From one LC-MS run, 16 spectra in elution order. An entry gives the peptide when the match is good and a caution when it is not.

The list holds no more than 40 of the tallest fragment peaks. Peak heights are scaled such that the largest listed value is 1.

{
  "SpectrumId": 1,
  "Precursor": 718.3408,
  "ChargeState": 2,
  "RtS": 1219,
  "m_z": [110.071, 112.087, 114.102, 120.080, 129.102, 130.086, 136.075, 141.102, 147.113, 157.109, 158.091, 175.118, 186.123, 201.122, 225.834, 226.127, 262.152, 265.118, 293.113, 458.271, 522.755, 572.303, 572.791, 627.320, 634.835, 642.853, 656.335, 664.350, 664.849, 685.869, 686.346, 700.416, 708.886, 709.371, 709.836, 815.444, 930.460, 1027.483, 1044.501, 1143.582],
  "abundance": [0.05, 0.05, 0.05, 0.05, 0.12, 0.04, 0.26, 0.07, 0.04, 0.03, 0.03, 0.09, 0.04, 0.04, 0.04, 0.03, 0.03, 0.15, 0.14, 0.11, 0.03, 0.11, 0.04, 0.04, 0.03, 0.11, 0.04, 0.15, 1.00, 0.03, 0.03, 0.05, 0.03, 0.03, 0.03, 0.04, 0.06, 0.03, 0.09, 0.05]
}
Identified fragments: imm(Y) 136.075, a2 265.118, b2 293.113, y4 458.271, y1 175.118, y9 1044.501, y8 930.460, y10 1143.582, y6 700.416, imm(R-NH3) 112.087, y7 815.444, y2 262.152, y9²⁺ 522.755, prec-NH3²⁺ 709.836, y1-H2O 157.109, y9-NH3 1027.483, y1-NH3 158.091
Peptide call: YEVNDDKNPVSR
Certainty: near certain, 99%
Alternative assignments: none
Precursor error: -4.8 ppm
Intensity explained: 37%
Backbone bonds with an ion: 8 of 11
Measured neutral mass: 1434.667 Da
Order taken from the database: Y1-E2, K7-N8, P9-V10

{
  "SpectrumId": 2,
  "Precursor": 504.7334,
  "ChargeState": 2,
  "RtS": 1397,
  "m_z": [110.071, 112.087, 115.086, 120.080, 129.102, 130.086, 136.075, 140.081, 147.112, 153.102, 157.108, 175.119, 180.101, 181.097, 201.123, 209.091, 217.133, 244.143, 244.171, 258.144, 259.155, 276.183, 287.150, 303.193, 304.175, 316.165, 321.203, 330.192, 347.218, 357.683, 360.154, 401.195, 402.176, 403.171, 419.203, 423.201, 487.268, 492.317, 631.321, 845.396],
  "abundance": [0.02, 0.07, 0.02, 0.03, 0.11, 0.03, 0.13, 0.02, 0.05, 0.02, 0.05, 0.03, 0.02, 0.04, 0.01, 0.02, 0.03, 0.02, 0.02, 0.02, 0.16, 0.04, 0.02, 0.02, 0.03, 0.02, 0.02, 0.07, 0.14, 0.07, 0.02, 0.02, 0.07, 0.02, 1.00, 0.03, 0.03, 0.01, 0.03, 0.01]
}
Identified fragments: imm(Y) 136.075, y1-H2O 129.102, y6²⁺ 357.683, y1 147.112, y1-NH3 130.086, y5 631.321, y7²⁺ 423.201, y2-NH3 258.144, y5²⁺ 316.165, y7 845.396
Peptide call: YMT(-18.01)PMQQK
Certainty: toss-up, 40%
Alternative assignments: none
Measured neutral mass: 1007.452 Da

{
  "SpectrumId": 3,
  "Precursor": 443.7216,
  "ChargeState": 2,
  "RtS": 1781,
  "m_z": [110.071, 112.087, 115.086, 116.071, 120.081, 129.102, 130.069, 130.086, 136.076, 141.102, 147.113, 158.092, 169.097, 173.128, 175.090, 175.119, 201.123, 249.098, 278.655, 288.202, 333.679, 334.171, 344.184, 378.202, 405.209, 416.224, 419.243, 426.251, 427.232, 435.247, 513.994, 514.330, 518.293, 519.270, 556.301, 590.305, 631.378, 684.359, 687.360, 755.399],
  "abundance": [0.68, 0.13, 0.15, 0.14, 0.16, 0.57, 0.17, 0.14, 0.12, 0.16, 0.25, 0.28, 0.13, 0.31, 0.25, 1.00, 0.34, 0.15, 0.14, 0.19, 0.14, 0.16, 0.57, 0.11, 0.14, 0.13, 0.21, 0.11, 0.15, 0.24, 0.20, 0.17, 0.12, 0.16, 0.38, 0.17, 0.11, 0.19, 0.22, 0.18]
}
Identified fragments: y1 175.119, imm(H) 110.071, y4 556.301, y1-NH3 158.092, a2 175.090, y3 419.243, y2 288.202, y5 684.359, y6 755.399, y5-NH3²⁺ 334.171, y4²⁺ 278.655, imm(R-NH3) 112.087, y6²⁺ 378.202
Peptide call: MAQHMIR
Certainty: near certain, 99%
Alternative assignments: none
Precursor error: -3.0 ppm
Intensity explained: 42%
Backbone bonds with an ion: 6 of 6
Measured neutral mass: 885.429 Da
Order taken from the database: none

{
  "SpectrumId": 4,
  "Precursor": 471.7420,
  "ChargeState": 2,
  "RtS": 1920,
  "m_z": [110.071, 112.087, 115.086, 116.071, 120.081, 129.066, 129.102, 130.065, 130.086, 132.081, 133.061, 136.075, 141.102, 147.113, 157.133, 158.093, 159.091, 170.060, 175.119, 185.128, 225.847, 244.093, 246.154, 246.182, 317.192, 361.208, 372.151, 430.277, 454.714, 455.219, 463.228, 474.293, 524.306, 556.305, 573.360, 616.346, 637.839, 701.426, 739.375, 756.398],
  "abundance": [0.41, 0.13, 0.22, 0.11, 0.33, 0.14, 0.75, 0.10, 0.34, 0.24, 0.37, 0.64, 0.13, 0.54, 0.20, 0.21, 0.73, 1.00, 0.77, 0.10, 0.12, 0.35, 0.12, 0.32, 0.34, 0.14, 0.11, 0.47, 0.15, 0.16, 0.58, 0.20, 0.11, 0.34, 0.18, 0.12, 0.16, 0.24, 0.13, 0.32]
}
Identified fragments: y1 175.119, imm(W) 159.091, prec-NH3²⁺ 463.228, y4 430.277, y3 317.192, y7 756.398, y1-NH3 158.093, y7-NH3 739.375, imm(R-NH3) 112.087, y2 246.154
Peptide call: WDQT(-18.01)LAAR
Certainty: toss-up, 50%
Alternative assignments: WD(-18.01)QTLAAR (toss-up, 40%)
The site of the modification is ambiguous.
Measured neutral mass: 941.469 Da

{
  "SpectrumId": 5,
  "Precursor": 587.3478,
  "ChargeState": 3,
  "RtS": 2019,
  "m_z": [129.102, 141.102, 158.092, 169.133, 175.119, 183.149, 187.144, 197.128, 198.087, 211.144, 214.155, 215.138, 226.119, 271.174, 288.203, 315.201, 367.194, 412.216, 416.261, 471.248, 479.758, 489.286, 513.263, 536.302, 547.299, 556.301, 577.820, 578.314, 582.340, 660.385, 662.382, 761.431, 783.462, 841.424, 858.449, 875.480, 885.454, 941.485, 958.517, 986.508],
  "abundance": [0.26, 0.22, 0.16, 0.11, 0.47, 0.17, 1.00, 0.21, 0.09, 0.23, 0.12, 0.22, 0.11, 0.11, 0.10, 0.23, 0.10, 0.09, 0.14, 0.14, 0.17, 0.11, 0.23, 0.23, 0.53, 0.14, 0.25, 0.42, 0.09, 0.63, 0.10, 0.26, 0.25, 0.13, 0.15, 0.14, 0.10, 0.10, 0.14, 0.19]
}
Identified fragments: none
Peptide call: unassigned
Measured neutral mass: 1759.022 Da

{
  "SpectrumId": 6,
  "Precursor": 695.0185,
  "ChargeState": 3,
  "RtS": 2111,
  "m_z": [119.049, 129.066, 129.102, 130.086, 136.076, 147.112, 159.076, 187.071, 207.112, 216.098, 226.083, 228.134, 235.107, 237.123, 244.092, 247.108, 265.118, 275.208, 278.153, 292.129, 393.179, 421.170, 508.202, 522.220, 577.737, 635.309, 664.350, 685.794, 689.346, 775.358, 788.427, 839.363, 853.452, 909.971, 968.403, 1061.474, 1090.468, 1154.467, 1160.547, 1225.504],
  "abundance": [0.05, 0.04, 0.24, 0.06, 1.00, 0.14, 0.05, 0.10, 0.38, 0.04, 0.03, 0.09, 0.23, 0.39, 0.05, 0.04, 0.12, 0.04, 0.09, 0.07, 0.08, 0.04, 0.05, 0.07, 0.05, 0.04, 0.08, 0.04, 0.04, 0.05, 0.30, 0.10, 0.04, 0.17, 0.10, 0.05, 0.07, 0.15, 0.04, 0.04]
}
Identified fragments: imm(Y) 136.076, a2 237.123, y14²⁺ 788.427, y1-H2O 129.102, y16²⁺ 909.971, y1 147.112, b2 265.118, int. DA 187.071, int. QV 228.134, y1-NH3 130.086, int. DA-CO 159.076, int. NE 244.092, b4 508.202, b2-H2O 247.108, prec-NH3³⁺ 689.346, int. SQ 216.098, y2 275.208, int. NE-H2O 226.083
Peptide call: TYNEPGSQVFK(+57.02)DANSIKK
Certainty: long shot, 30%
Alternative assignments: TYNEPGSQVFKD(+57.02)ANSIKK (long shot, 5%)
The site of the modification is ambiguous.
Measured neutral mass: 2082.034 Da

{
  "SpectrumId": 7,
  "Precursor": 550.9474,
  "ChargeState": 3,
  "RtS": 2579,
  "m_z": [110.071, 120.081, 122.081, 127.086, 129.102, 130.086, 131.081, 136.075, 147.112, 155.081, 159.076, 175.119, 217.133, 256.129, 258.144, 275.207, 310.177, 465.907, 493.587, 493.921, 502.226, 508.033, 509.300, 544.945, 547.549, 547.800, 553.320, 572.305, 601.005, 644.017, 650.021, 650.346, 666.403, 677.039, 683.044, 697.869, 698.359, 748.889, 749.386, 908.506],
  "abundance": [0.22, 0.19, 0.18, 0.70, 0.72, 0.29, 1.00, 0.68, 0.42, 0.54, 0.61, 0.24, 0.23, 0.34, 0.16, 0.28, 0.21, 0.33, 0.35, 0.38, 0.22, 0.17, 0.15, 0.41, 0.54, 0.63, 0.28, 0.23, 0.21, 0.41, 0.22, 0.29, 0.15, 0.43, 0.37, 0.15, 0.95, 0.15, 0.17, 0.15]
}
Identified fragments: y11²⁺ 698.359, a2 127.086, b2 155.081, prec-H2O³⁺ 544.945, b3 256.129, y11³⁺ 465.907, y4 553.320, y1 175.119, imm(H) 110.071, imm(F) 120.081, y12²⁺+i 749.386, y7 908.506, y12²⁺ 748.889, y5 666.403
Peptide call: GPTPFN(+0.98)QNQLHQLR
Certainty: likely, 70%
Alternative assignments: GPTPFNQ(+0.98)NQLHQLR (long shot, 15%)
The site of the modification is ambiguous.
Measured neutral mass: 1649.820 Da

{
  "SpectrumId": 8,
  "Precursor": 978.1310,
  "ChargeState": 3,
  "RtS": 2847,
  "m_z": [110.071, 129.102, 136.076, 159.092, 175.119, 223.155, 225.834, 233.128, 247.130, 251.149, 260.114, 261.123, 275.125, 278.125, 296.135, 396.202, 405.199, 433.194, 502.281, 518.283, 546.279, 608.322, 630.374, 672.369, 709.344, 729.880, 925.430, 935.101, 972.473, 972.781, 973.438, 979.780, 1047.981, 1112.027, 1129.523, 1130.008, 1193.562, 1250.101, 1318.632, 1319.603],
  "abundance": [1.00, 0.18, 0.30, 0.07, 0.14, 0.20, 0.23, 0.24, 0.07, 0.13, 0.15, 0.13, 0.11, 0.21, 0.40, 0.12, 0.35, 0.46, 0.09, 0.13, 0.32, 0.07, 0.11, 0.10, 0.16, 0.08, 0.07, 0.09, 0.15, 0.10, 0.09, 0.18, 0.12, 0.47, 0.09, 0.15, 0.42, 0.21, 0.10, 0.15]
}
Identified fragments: imm(H) 110.071, y18²⁺ 1112.027, b4 433.194, y19²⁺ 1193.562, b3 296.135, a4 405.199, b5 546.279, imm(Y) 136.076, int. YP-CO 233.128, b3-H2O 278.125, y20²⁺ 1250.101, int. HI-CO 223.155, y1-H2O 129.102, b6 709.344, a5 518.283, int. HI 251.149, int. YP 261.123, y5 630.374, int. HH 275.125, y21²⁺ 1318.632, y10²⁺ 672.369, y11²⁺ 729.880, int. HH-CO 247.130, imm(W) 159.092
Peptide call: ASHHIYPYSSSQDDEEWLRPVMRK at M+1
Certainty: very likely, 90%
Alternative assignments: none
Intensity explained: 75%
Backbone bonds with an ion: 7 of 23
Measured neutral mass: 2931.371 Da (M+1 peak)
Order taken from the database: A1-H3, P7-D13, E15-R19, P20-K24

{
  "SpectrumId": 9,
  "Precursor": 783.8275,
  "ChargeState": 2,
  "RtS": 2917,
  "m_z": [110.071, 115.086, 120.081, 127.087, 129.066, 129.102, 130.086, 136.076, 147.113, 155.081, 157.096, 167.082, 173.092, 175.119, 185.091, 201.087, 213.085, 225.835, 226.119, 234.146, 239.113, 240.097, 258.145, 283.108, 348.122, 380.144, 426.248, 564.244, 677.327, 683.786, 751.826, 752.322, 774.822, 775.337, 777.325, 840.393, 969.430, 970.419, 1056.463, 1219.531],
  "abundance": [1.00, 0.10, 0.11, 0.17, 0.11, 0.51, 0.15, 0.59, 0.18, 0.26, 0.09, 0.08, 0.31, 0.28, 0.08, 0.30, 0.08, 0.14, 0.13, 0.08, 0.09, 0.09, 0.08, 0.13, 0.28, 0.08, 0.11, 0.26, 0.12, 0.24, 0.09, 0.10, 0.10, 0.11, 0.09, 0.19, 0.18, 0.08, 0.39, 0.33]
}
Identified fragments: imm(Y) 136.076, y1-H2O 129.102, y9 1056.463, y10 1219.531, a2 173.092, b2 201.087, b3 348.122, y5 564.244, y11²⁺ 683.786, y7 840.393, y1 147.113, y8 969.430, y1-NH3 130.086, y6 677.327, prec-H2O²⁺ 774.822, prec-CH4SO²⁺+i 752.322, prec-CH4SO²⁺ 751.826, y2 234.146, int. YSE 380.144
Peptide call: AEM(+15.99)YSEYLST(-18.01)C(+57.02)SK
Certainty: toss-up, 45%
Alternative assignments: AEM(+15.99)YSEYLS(-18.01)TC(+57.02)SK (toss-up, 40%)
The site of the modification is ambiguous.
Measured neutral mass: 1565.640 Da

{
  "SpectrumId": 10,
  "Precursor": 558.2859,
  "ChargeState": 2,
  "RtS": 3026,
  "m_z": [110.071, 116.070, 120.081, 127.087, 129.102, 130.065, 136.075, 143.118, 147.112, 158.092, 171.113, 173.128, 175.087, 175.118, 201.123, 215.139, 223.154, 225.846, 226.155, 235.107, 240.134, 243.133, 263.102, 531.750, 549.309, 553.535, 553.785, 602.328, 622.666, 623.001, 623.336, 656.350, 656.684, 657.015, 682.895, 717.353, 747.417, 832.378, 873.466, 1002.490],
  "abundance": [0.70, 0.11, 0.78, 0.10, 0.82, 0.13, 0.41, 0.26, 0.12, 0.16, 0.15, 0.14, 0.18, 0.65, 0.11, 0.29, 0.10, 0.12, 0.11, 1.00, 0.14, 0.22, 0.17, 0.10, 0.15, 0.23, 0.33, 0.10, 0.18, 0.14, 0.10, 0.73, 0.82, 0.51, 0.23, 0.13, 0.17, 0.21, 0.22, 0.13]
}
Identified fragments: y1 175.118, a2 143.118, y7 832.378, y1-NH3 158.092, b2 171.113, y6 717.353, y9 1002.490, y5 602.328
Peptide call: LGIN(+0.98)DIEGQR
Certainty: near certain, 99%
Alternative assignments: none
Precursor error: -4.1 ppm
Intensity explained: 16%
Backbone bonds with an ion: 6 of 9
Measured neutral mass: 1114.557 Da
Order taken from the database: I6-Q9

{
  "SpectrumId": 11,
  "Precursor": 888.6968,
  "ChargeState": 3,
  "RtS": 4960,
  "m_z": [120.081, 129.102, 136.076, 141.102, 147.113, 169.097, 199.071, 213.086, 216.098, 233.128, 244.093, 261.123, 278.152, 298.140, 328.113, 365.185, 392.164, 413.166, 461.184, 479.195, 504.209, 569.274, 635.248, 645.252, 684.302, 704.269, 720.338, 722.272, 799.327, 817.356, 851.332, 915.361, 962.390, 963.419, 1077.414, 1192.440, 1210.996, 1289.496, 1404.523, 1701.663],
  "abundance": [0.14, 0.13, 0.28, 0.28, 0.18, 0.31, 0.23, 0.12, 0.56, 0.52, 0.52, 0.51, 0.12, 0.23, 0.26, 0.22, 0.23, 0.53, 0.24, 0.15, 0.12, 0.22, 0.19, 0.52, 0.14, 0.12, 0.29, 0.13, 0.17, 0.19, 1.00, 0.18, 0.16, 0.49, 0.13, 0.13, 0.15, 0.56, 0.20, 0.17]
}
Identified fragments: y15²⁺ 851.332, a2 216.098, y11 1289.496, int. PAED 413.166, b2 244.093, y11²⁺ 645.252, y2-NH3 261.123, b8 963.419, int. PA 169.097, int. PYMSIQ 720.338, int. PA-CO 141.102, imm(Y) 136.076, int. DPD 328.113, int. PAE 298.140, int. PYM 392.164, y5 569.274, y3 365.185, y12 1404.523, b7-H2O 817.356, b5 635.248, y1 147.113, y16²⁺ 915.361, y15 1701.663, y7 799.327, y8 962.390, y21²⁺ 1210.996, int. PYMS 479.195, y6 684.302, imm(F) 120.081, y1-H2O 129.102, y9 1077.414, y10 1192.440, b4 504.209, y2 278.152, b6-H2O 704.269, int. DP 213.086
Peptide call: (+57.02)-GEPYMSIQPAEDPDDYDDGFSMK
Certainty: toss-up, 55%
Alternative assignments: GE(+57.02)PYMSIQPAEDPDDYDDGFSMK (long shot, 15%)
The site of the modification is ambiguous.
Measured neutral mass: 2663.069 Da

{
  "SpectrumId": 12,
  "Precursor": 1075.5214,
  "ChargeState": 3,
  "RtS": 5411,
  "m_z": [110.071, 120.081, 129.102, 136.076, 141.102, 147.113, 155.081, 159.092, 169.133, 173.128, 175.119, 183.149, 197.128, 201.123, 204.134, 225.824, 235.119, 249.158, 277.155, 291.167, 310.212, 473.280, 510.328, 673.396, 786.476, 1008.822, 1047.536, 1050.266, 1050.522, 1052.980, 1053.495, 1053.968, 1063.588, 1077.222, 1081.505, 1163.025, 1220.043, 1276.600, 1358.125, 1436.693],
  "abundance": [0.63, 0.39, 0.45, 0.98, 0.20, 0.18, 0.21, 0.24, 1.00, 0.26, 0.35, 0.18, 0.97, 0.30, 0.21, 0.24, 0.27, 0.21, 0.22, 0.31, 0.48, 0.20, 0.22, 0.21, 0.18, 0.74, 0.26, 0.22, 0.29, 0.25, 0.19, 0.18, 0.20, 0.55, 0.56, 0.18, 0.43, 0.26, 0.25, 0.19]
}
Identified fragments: int. PV-CO 169.133, imm(Y) 136.076, int. PV 197.128, y26³⁺ 1008.822, imm(H) 110.071, y19²⁺ 1081.505, int. PVL 310.212, y21²⁺ 1220.043, imm(F) 120.081, y2 291.167, b2 201.123, int. PH 235.119, y22²⁺ 1276.600, a2 173.128, y18²⁺ 1052.980, y23²⁺ 1358.125, b5 510.328, int. LY 277.155, b6 673.396, y1 204.134, int. LY-CO 249.158, int. GP 155.081, b9 1063.588, int. PVLY 473.280, y12 1436.693, y20²⁺ 1163.025, b7 786.476
Peptide call: VTPVLYLNYGPYSSYAPHYDSTFANISK(+57.02)
Certainty: long shot, 20%
Alternative assignments: VTPVLYLNYGPYSSYAPH(+57.02)YDSTFANISK (long shot, 10%)
The site of the modification is ambiguous.
Measured neutral mass: 3223.542 Da

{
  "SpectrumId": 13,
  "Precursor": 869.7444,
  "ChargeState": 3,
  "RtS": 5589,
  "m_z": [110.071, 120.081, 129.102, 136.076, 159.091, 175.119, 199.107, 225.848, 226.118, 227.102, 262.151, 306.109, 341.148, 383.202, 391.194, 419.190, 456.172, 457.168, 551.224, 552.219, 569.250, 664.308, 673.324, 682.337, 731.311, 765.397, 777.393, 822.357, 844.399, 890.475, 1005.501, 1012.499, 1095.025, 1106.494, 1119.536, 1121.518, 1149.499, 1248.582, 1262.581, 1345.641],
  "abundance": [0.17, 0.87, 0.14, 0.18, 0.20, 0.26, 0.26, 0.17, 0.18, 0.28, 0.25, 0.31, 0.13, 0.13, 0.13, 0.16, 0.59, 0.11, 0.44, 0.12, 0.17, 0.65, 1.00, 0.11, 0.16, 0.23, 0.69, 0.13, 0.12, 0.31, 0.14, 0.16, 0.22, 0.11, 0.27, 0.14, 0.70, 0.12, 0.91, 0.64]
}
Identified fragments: y11²⁺ 673.324, b10 1262.581, imm(F) 120.081, b9 1149.499, y6 777.393, y5 664.308, y11 1345.641, int. PEND 456.172, y4 551.224, b2 306.109, y7 890.475, int. PE 227.102, y9 1119.536, y1 175.119, int. PT 199.107, y2 262.151, y18²⁺ 1095.025, b3 419.190, y8 1005.501, b6 822.357, int. PEN 341.148, y3 391.194, y10 1248.582, int. PENDIL 682.337
Peptide call: (+43.01)-DFLSC(+57.02)RPTEIPENDILLC(+57.02)ESR
Certainty: very likely, 85%
Alternative assignments: none
Precursor error: +0.3 ppm
Intensity explained: 79%
Backbone bonds with an ion: 15 of 20
Measured neutral mass: 2606.211 Da
Order taken from the database: D1-F2, S4-R6, P7-E9

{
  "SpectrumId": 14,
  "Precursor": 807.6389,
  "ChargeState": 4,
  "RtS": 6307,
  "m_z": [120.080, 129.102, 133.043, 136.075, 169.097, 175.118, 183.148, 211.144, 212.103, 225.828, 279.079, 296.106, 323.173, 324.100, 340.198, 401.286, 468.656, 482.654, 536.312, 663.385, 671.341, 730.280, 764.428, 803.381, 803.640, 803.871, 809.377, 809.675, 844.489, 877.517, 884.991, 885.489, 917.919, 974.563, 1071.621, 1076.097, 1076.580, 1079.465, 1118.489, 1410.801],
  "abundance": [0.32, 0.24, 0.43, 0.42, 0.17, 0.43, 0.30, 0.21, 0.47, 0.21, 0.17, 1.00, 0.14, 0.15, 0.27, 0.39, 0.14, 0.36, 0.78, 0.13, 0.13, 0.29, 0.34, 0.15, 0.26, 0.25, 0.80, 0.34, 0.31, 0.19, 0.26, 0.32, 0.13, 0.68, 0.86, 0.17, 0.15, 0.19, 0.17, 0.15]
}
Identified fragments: a2 296.106, y9 1071.621, y9²⁺ 536.312, y8 974.563, int. PN 212.103, a1 133.043, y1 175.118, imm(Y) 136.075, y3 401.286, y6 764.428, imm(F) 120.080, y15²⁺+i 885.489, int. IP-CO 183.148, int. PNK 340.198, y15²⁺ 884.991, int. IP 211.144, y7 877.517, int. PA 169.097, b20-H2O²⁺ 1118.489, y12 1410.801, prec-NH3⁴⁺ 803.381, b2 324.100, y5 663.385, int. PPLTFD 671.341
Peptide call: C(+57.02)YSDSLAEIPAVDPNFPNKPPLTFDIIR plus a calcium ion in place of two protons (+37.947 Da), site not determined
Certainty: toss-up, 40%
Alternative assignments: none
Measured neutral mass: 3226.526 Da

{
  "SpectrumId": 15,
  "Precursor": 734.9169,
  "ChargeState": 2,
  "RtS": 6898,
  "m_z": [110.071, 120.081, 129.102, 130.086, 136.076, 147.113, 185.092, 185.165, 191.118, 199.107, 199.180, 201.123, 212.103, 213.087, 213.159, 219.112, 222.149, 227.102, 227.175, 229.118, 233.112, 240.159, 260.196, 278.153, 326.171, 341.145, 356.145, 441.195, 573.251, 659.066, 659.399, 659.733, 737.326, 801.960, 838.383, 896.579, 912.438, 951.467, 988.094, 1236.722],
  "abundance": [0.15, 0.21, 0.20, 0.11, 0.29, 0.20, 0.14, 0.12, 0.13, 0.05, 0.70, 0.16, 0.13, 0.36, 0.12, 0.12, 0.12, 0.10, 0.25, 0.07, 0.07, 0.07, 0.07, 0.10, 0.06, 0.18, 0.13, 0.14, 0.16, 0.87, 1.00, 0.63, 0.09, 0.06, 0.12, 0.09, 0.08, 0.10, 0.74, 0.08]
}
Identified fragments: y5 573.251, a2 185.165, b2 213.159, b9 896.579, b12 1236.722, y2 233.112
Peptide call: LVLSLLSGLPNEVD
Certainty: toss-up, 40%
Alternative assignments: none
Measured neutral mass: 1467.819 Da

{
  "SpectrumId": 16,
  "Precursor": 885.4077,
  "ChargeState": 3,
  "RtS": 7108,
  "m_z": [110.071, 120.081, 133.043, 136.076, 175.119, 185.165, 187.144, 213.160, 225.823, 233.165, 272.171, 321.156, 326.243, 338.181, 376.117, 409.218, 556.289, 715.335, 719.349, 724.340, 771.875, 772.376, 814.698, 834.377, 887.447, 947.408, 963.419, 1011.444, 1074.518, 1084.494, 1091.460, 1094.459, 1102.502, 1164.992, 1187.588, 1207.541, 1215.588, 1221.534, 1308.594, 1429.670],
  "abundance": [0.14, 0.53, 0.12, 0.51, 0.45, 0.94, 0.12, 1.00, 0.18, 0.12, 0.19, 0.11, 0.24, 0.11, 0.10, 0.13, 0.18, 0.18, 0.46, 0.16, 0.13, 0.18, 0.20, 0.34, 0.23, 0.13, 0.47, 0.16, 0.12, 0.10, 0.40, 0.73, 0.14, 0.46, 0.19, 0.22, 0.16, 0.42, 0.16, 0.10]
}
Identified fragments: none
Peptide call: not identified
Measured neutral mass: 2653.201 Da

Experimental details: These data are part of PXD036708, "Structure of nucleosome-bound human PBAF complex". Derived from Homo sapiens. For digestion, trypsin was used. These are HCD spectra acquired on Q Exactive.